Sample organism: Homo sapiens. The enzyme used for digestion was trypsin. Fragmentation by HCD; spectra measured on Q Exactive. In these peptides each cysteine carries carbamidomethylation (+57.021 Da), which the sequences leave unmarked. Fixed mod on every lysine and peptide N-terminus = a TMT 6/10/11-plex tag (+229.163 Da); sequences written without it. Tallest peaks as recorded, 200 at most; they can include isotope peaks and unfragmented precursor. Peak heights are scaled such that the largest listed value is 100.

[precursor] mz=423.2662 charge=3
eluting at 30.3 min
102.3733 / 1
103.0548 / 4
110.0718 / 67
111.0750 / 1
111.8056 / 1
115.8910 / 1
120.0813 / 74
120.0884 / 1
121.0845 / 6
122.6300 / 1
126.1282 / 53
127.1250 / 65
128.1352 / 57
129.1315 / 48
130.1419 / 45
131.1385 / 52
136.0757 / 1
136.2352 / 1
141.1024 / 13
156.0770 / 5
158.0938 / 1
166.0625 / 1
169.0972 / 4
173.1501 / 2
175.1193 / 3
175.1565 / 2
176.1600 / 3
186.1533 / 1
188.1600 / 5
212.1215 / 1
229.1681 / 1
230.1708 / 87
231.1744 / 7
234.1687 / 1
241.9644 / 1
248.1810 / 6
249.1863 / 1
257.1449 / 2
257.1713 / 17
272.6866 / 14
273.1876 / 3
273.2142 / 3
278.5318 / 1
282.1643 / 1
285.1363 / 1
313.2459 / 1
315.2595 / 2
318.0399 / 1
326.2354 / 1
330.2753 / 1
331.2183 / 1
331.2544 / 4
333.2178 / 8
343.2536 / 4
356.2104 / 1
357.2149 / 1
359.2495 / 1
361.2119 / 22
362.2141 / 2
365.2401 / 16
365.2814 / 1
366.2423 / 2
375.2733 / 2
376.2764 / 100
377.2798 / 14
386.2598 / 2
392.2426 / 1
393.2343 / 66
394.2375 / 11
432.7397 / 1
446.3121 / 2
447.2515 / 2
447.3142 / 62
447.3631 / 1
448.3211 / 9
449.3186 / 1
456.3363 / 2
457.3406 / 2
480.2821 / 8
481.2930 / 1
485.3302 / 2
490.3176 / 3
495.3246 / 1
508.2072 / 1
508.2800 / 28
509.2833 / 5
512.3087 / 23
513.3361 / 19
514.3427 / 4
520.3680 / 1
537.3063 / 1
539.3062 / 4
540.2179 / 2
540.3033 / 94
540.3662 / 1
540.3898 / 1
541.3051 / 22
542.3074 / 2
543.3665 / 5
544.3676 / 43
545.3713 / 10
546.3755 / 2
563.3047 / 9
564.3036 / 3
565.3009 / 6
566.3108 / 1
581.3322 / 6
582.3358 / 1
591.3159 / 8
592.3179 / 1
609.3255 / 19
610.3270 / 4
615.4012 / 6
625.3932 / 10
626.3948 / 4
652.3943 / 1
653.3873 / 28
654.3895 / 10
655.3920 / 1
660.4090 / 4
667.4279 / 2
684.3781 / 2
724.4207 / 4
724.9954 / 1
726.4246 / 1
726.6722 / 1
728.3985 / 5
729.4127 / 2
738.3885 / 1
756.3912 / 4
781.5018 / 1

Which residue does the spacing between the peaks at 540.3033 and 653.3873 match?
Subtraction gives 113.0840, which matches the residue mass of leucine or isoleucine (L/I) (113.0841).

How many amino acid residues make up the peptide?
Peptide length = 7 residues.

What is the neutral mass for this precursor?
1266.777 Da = 3 × (m/z − 1.00728).

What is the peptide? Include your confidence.
#1 YFIAPAK | near certain, 99%

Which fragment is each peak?
120.08 (Imm-F) | 121.08 (Imm-F isotope) | 126.13 (reporter) | 127.13 (reporter) | 128.14 (reporter) | 129.13 (reporter) | 130.14 (reporter) | 131.14 (reporter) | 136.08 (Imm-Y) | 141.10 (int(AP-CO)) | 169.10 (int(AP)) | 230.17 (whole tag) | 231.17 (whole tag isotope) | 272.69 (y3^2) | 273.19 (y3^2 isotope) | 359.25 (y1-NH3) | 365.24 (a1) | 366.24 (a1 isotope) | 376.28 (y1) | 377.28 (y1 isotope) | 393.23 (b1) | 394.24 (b1 isotope) | 447.31 (y2) | 448.32 (y2 isotope) | 512.31 (a2) | 540.30 (b2) | 541.31 (b2 isotope) | 542.31 (b2 2nd isotope) | 544.37 (y3) | 545.37 (y3 isotope) | 546.38 (y3 2nd isotope) | 615.40 (y4) | 625.39 (a3) | 626.39 (a3 isotope) | 653.39 (b3) | 654.39 (b3 isotope) | 655.39 (b3 2nd isotope) | 724.42 (b4)

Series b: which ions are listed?
b1, b2, b3 and b4.

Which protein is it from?
Laminin subunit gamma-1 (LAMC1, P11047), residues 558 to 564.

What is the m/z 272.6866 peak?
The m/z 272.6866 peak is y3^2, meaning the last 3 residues (PAK), charge 2+.

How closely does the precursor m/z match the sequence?
A theoretical m/z of 423.2653 puts the error at +2.0 ppm.